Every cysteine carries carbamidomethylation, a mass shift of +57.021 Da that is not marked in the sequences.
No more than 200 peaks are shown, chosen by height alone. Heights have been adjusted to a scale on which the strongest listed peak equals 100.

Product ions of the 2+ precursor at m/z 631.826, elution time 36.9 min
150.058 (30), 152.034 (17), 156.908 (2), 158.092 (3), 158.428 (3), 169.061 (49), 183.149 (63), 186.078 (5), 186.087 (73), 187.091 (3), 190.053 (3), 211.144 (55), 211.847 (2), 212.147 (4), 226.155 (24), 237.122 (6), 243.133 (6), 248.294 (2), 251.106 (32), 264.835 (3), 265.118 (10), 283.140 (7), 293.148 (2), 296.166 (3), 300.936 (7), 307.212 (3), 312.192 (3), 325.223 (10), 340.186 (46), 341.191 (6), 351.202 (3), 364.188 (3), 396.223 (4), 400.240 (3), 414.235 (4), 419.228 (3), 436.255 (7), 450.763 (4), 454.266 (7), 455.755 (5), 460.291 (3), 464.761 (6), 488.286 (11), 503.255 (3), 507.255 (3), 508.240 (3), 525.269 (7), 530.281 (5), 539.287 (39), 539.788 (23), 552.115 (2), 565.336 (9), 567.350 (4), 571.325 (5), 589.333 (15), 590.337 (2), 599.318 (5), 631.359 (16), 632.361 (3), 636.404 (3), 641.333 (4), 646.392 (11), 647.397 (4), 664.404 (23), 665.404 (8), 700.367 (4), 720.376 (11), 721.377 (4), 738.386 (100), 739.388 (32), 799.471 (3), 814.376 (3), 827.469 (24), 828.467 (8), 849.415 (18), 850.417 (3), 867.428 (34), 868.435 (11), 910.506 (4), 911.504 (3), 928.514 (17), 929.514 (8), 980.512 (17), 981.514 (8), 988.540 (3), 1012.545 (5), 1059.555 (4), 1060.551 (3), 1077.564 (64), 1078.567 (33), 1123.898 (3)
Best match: GQPLEPKVYTM
Conf.: 99%
PTMs: none; Formula: C57H91N13O17S; Monoisotopic mass: 1261.6377 Da; Explained intensity: 80%; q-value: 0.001; Observed mass: 1261.637 Da; Peptide ends: one end was not made by the enzyme
Identified fragments:
150.058	y1
251.106	y2
641.333	y5
738.386	y6
867.428	y7
980.512	y8
1077.564	y9
539.287	y9(2+)
186.087	b2
283.140	b3
396.223	b4
525.269	b5
1012.545	b9
720.376	y6-H2O
849.415	y7-H2O
1059.555	y9-H2O
530.281	y9-H2O(2+)
169.061	b2-NH3
507.255	b5-H2O
508.240	b5-NH3
158.092	a2
183.149	internal PL-CO
211.144	internal PL
226.155	internal PK
237.122	internal YT-CO
243.133	internal LE
265.118	internal YT
325.223	internal PKV
340.186	internal PLE
364.188	internal VYT
454.266	internal EPKV
488.286	internal PKVY
565.336	internal PLEPK
589.333	internal PKVYT
664.404	internal PLEPKV
187.091	b2+i
212.147	internal PL+i
341.191	internal PLE+i
539.788	y9(2+)+i
590.337	internal PKVYT+i
665.404	internal PLEPKV+i
721.377	y6-H2O+i
739.388	y6+i
850.417	y7-H2O+i
868.435	y7+i
981.514	y8+i
1060.551	y9-H2O+i
1078.567	y9+i

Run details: For digestion, trypsin was used. Mass spectrometer: Q Exactive HF. Fragmentation method: HCD.